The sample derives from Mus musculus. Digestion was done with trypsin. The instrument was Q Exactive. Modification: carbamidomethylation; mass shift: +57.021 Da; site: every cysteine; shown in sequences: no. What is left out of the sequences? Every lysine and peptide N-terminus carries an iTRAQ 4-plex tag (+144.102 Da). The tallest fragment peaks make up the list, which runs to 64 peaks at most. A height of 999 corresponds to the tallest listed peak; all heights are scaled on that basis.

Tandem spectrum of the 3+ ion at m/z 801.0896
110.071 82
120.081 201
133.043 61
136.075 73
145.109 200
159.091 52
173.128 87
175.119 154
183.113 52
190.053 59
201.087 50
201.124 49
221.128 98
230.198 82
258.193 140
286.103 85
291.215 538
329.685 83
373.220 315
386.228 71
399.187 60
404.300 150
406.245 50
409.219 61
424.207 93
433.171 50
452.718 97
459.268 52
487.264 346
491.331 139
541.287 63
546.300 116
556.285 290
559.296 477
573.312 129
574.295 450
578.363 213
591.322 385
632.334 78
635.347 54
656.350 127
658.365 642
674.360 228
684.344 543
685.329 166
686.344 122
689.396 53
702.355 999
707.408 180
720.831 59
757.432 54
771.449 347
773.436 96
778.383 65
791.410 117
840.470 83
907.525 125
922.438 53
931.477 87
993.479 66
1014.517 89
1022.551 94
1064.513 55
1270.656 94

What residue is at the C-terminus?
K (lysine).

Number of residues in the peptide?
A total of 19 residues.

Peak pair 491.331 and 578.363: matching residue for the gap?
Peak-to-peak difference 87.032; matches serine (S), residue mass 87.032.

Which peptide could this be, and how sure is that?
GQTQVLCTVTFDSLESSIK
Confidence in the match: 0.99

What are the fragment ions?
658.365 b5, 291.215 y1, 559.296 b4, 771.449 b6, 578.363 y4, 120.081 imm. F, 145.109 whole tag, 707.408 y5, 404.300 y2, 491.331 y3, 907.525 y7, 1022.551 y8, 1270.656 y10, 1014.517 b8-H2O, 931.477 b7, 541.287 b4-H2O, 133.043 imm. C(cam), 689.396 y5-H2O

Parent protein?
Polyribonucleotide nucleotidyltransferase 1, mitochondrial (Pnpt1, Q8K1R3), residues 389 to 407.

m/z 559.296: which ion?
What appears at m/z 559.296 is b4, namely the first 4 residues (GQTQ), charge 1+.

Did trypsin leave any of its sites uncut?
The peptide contains none.

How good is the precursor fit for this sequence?
The m/z calculates to 801.0889, so the error is +0.8 ppm.